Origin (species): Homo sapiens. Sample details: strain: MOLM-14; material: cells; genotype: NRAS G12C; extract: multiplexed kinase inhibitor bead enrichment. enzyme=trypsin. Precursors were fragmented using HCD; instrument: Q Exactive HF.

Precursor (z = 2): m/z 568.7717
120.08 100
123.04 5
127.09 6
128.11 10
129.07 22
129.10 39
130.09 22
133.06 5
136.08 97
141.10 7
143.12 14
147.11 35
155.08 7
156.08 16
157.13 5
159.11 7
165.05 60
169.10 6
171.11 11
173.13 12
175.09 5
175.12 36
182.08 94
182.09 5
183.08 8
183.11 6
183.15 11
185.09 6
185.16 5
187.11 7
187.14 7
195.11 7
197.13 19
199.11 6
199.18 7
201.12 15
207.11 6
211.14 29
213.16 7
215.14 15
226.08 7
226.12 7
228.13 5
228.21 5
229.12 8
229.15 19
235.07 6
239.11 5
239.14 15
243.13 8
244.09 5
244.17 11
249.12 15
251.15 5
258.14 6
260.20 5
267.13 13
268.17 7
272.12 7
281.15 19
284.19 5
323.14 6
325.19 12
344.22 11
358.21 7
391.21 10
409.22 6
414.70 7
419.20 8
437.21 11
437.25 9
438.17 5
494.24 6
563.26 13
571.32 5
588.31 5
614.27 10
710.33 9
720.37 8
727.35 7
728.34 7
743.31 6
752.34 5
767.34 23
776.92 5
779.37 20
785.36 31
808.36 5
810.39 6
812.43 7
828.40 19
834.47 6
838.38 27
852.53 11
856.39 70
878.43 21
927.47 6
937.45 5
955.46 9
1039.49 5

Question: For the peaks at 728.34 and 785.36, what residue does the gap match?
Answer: The distance between the peaks is 57.02, which fits the residue mass of glycine (G), 57.02.

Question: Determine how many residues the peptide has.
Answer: Its length is 11 residues.

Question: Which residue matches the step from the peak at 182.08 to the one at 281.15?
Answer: The match is valine (V): gap 99.07, residue mass 99.07.

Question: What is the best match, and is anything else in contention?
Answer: EIGHGSFGAVY
Probability: 0.99

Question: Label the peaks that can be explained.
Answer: imm(F) (120.08), imm(Y) (136.08), y1 (182.08), a2 (215.14), int. GAV (228.13), b2 (243.13), y2 (281.15), a4 (409.22), y8²⁺ (419.20), b4 (437.21), b5 (494.24), b6-H2O (563.26), b7-H2O (710.33), b7 (728.34), b8-H2O (767.34), b8 (785.36), a9 (828.40), b9-H2O (838.38), b9 (856.39), a10 (927.47), b10-H2O (937.45), b10 (955.46)

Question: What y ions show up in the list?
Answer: y1, y2 and y8.

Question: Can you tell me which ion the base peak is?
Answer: The peak at m/z 120.08 comes from imm(F), that is, the immonium ion of phenylalanine.

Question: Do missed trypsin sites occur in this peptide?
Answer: Zero.